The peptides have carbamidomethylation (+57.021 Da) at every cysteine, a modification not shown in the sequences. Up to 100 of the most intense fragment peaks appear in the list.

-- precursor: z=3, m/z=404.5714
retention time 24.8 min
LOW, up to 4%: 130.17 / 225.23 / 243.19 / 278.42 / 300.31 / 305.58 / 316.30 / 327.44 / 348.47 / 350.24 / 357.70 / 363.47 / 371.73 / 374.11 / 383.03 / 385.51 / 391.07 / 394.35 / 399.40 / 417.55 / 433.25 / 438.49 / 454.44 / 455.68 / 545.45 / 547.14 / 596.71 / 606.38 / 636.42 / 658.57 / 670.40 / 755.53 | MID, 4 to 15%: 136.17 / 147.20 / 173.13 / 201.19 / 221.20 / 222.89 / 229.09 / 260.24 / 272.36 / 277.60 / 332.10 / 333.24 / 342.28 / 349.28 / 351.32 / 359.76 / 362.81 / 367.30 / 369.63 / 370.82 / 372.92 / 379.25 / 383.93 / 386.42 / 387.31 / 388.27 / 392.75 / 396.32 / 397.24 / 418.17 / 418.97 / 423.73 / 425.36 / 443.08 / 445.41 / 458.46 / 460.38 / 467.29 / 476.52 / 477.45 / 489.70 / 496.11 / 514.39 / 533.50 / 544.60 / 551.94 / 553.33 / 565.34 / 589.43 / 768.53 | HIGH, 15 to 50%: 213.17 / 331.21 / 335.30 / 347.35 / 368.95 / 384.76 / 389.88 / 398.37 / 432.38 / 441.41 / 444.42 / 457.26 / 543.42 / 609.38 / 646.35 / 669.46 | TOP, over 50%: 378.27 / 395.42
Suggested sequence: KAAADPDVLAIK
Posterior probability: 0.99
Other possibilities: none in contention
PTMs: none
Elemental formula: C54H94N14O17
Matched intensity: 34%
Bonds covered: 7 of 11
Organism: Eubacterium limosum
Observed mass: 1210.692 Da
Stretches of unproven order: K1-A4, P6-D7
Annotated peaks:
  147.20 y1
  260.24 y2
  331.21 y3
  444.42 y4
  543.42 y5
  272.36 y5++
  755.53 y7
  378.27 y7++
  342.28 b4
  457.26 b5
  669.46 b7
  335.30 b7++
  768.53 b8
  384.76 b8++
  441.41 b9++
  432.38 b9-H2O++
  445.41 y4 iso1
  458.46 b5 iso1
  544.60 y5 iso1
  670.40 b7 iso1

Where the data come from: Sample source (organism): Eubacterium limosum. The sample: strain: ATCC 8486; genome: CP019962.1; material: cells; treatment: gamma-butyrobetaine as growth substrate; dose: 50 mM; medium: defined anaerobic low salt medium. Digestion: trypsin. Acquired on Orbitrap Fusion. The fragment scans are low resolution (about ±0.5 m/z).